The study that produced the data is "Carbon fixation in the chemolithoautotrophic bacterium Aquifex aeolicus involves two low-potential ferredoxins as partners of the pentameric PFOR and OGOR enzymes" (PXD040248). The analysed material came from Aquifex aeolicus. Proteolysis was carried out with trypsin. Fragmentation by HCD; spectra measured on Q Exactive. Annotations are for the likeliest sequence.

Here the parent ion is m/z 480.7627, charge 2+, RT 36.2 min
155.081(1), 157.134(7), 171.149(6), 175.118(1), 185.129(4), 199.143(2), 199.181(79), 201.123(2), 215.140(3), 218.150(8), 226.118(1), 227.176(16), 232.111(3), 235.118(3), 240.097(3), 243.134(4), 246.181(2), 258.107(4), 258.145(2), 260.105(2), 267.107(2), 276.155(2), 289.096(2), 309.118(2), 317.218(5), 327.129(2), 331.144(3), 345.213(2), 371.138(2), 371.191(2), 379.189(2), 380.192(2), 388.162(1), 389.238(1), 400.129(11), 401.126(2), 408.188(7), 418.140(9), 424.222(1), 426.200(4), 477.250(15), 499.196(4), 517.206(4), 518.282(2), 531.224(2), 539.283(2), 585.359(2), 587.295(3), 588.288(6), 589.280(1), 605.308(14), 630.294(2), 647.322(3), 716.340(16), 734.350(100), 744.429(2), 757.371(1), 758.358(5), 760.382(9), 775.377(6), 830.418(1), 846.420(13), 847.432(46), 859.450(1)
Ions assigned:
m/z 199.181: a2
m/z 201.123: y2-NH3
m/z 215.140: internal-IE-CO
m/z 218.150: y2
m/z 227.176: b2
m/z 232.111: internal-C[Carbamidomethyl]V-CO
m/z 240.097: internal-EQ-H2O
m/z 243.134: internal-IE
m/z 258.107: internal-EQ
m/z 260.105: internal-C[Carbamidomethyl]V
m/z 289.096: internal-QC[Carbamidomethyl]
m/z 317.218: y3
m/z 331.144: internal-C[Carbamidomethyl]VA
m/z 371.191: internal-IEQ
m/z 388.162: internal-QC[Carbamidomethyl]V
m/z 400.129: internal-EQC[Carbamidomethyl]-H2O
m/z 418.140: internal-EQC[Carbamidomethyl]
m/z 424.222: y7++
m/z 477.250: y4
m/z 517.206: internal-EQC[Carbamidomethyl]V
m/z 531.224: internal-IEQC[Carbamidomethyl]
m/z 605.308: y5
m/z 716.340: y6-H2O
m/z 734.350: y6
m/z 847.432: y7
Shortlist: {"IIEQC[Carbamidomethyl]VAK": "secure"}
Theoretical neutral mass: 959.5110 Da
Precursor mass error: -0.2 ppm
Bonds covered: 6 of 7
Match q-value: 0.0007
Source protein: NADH-quinone oxidoreductase subunit C/D 1 (nuoC1, O66826)
Precursor neutral mass: 959.511 Da
Stretches of unproven order: A7-K8
Probably mixed in: IAQEELEK, 2+, precursor 480.25. Ions: b2 185.129, y2 276.155, y3 389.238, y4 518.282, y5 647.322, y7 846.420